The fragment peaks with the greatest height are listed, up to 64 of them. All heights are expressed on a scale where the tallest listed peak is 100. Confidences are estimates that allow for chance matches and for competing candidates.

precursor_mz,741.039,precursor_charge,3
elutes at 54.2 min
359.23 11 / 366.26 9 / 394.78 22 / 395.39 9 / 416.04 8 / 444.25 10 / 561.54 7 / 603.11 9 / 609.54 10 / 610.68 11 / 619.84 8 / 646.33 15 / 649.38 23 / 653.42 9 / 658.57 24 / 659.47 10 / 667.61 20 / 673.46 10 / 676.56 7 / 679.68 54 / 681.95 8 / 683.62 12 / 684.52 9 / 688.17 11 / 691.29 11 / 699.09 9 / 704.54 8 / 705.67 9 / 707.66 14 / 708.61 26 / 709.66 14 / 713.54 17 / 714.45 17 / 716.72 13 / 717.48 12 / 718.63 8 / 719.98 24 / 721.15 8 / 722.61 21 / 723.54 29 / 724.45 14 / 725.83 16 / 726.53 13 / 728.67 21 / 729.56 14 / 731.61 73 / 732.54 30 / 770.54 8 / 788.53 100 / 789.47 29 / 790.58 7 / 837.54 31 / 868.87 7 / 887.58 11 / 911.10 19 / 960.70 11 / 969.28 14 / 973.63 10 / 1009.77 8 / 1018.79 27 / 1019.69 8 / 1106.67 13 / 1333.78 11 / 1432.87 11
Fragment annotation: 359.23 (y3); 366.26 (y6^2+); 416.04 (y7^2+); 679.68 (y18^3+); 714.45 (y6-NH3); 716.72 (y13^2+); 731.61 (y6); 732.54 (y6 M+1); 837.54 (y15^2+)
Sequences that fit: {"ALSQFGK(+58.01)DGNEGEVPFKPSR": "30%"}
Precursor neutral mass: 2220.095 Da

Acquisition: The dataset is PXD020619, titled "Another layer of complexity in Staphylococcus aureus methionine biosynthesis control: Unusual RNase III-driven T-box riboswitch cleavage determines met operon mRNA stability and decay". Origin (species): Staphylococcus aureus subsp. aureus str. Newman. Experimental condition: strain: Newman; material: cells; medium: chemically defined medium without methionine; treatment: methionine addition after methionine deprivation; dose: 10 mM methionine; time: 240 min after methionine addition; method: Orbitrap Elite, label-free. Protease: trypsin. Fragmentation = CID. Fragment masses are of low resolution, good to about 0.5 m/z.